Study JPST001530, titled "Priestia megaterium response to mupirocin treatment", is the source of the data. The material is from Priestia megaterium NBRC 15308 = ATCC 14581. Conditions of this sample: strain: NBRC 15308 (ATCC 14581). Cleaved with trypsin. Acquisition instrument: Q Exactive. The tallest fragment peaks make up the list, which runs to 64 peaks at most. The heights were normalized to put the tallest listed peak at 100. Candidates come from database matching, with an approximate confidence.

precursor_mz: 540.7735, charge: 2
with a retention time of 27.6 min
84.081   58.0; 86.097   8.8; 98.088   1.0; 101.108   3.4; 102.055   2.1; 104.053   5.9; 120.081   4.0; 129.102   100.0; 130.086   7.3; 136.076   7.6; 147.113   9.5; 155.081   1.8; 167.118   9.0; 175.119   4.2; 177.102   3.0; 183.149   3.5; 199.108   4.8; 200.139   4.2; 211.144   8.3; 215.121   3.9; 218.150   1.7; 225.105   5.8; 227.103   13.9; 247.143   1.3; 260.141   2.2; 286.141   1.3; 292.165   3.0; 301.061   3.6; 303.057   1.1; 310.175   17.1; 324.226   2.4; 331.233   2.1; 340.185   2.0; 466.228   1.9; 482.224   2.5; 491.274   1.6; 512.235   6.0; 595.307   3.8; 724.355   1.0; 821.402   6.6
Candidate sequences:
1. KMPEIGDYK (confident)
Calculated monoisotopic mass: 1079.5321 Da
Matched intensity: 75%
Cleavages seen: 6 of 8
From protein: FeS assembly protein SufB (sufB, A0A0B6ASY4)
Position in protein: 4-12
Measured neutral mass: 1079.532 Da
Order not shown by the fragments: K1-M2, G6-D7
Fragment assignments:
147.113  y(1) +K
310.175  y(2) +Y
482.224  y(4) +GD
595.307  y(5) +I
724.355  y(6) +E
821.402  y(7) +P
260.141  b(2) +KM
129.102  y(1)-H2O
130.086  y(1)-NH3
292.165  y(2)-H2O
101.108  a(1)
286.141  int IGD
340.185  int PEI
512.235  int PEIGD
84.081  immonium K-NH3
86.097  immonium L/I
102.055  immonium E
104.053  immonium M
136.076  immonium Y